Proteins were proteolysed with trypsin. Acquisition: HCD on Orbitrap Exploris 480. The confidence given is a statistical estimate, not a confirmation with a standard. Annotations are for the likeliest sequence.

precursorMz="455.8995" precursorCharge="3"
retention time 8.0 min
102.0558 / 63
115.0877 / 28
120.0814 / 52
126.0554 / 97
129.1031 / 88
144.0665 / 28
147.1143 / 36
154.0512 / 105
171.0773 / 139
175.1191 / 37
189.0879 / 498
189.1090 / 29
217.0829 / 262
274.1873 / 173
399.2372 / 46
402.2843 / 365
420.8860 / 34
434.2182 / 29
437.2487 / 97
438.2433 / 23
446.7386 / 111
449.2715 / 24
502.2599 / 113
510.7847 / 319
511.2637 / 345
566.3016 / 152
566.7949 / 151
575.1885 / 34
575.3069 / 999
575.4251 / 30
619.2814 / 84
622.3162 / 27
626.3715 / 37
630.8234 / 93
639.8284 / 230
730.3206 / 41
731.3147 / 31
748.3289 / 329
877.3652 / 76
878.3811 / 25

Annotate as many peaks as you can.
575.31  y9++
189.09  a2+
402.28  y3+
510.78  y8++
217.08  b2+
639.83  y10++
566.30  y9-H2O++
566.79  y9-NH3++
437.25  y7++
630.82  y10-H2O++
129.10  y1-H2O+
102.06  E immonium
120.08  F immonium
147.11  y1+

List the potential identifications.
#1 SEEFAREDVRK 0.99

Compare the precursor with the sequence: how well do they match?
The computed m/z is 455.8968; the error is therefore +6.0 ppm.

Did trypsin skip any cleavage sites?
Yes; the enzyme missed 2, after R6 and R10.